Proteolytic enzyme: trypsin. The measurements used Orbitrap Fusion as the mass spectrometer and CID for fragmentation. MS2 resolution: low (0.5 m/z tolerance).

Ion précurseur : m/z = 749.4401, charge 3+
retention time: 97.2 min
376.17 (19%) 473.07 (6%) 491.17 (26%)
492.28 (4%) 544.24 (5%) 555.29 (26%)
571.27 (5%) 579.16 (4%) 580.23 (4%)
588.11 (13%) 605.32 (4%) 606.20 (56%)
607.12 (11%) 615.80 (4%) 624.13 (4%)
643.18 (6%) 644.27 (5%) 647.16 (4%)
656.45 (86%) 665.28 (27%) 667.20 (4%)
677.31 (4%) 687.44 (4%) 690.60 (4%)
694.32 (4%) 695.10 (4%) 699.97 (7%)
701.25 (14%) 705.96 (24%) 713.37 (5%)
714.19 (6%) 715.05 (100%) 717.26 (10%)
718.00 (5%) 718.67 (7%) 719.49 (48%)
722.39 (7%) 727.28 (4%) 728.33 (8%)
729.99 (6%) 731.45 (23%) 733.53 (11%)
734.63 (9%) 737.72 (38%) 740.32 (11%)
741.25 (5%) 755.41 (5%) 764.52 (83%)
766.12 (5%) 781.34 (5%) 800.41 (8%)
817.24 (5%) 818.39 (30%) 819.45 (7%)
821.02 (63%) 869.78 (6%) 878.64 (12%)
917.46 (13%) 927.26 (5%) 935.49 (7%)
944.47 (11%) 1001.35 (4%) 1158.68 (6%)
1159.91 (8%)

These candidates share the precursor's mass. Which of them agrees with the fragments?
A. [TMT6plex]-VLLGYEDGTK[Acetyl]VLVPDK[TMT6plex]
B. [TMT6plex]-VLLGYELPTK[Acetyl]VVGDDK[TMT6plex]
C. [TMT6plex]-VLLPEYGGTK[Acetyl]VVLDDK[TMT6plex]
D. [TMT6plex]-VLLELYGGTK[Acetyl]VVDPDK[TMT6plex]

C, that is, [TMT6plex]-VLLPEYGGTK[Acetyl]VVLDDK[TMT6plex]. A count of matched b and y ions gives 8 for A, 8 for B, 18 for C and 7 for D.

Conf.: very strong, 99%
Annotated peaks:
  715.05 b11^2+
  656.45 b10-H2O^2+
  764.52 b12^2+
  821.02 b13^2+
  606.20 y3
  719.49 y4
  818.39 y5
  665.28 b10^2+
  491.17 y2
  555.29 b3
  705.96 b11-H2O^2+
  376.17 y1
  701.25 y4-H2O
  917.46 y6
  878.64 b14^2+
  733.53 y11^2+
  944.47 b6
  607.12 y3 M+1
  800.41 y5-H2O
  819.45 y5 M+1
  571.27 b9-H2O^2+
  781.34 b5
  544.24 y7^2+
  492.28 y2 M+1